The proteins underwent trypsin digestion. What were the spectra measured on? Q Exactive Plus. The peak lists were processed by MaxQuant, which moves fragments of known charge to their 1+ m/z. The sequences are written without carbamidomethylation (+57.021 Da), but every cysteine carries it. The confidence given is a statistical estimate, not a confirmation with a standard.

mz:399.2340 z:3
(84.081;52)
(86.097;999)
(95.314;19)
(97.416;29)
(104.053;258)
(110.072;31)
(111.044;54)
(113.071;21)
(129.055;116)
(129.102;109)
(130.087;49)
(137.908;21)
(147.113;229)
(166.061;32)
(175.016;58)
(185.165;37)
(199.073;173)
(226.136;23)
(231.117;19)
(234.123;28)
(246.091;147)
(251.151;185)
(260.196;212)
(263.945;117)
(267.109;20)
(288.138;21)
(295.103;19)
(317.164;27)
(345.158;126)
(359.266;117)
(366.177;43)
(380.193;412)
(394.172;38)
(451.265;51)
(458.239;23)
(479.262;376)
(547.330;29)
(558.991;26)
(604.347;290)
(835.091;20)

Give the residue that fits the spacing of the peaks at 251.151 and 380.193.
With a residue mass of 129.043, glutamate (E) matches the gap of 129.042.

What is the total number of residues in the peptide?
It contains 11 residues.

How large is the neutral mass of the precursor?
With 1.00728 as the proton mass, (m/z − 1.00728) × 3 = 1194.680 Da.

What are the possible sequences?
IHEVLGGMVIK
Probability correct: 99%

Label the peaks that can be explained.
147.113: y1 | 260.196: y2 | 359.266: y3 | 547.330: y5 | 604.347: y6 | 251.151: b2 | 380.193: b3 | 479.262: b4 | 129.102: y1-H2O | 130.087: y1-NH3 | 451.265: a4 | 231.117: int(MV) | 246.091: int(GGM) | 267.109: int(HE) | 288.138: int(GMV) | 345.158: int(GGMV) | 366.177: int(HEV) | 84.081: K-NH3 immonium | 86.097: L/I immonium | 104.053: M immonium | 110.072: H immonium

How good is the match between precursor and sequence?
Since the calculated m/z is 399.2338, the error works out to +0.6 ppm.

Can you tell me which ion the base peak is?
m/z 86.097, ion L/I immonium, the immonium ion of leucine or isoleucine.

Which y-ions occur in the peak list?
y1, y2, y3, y5 and y6.

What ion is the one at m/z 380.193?
m/z 380.193 = b3; the first 3 residues (IHE), charge 1+.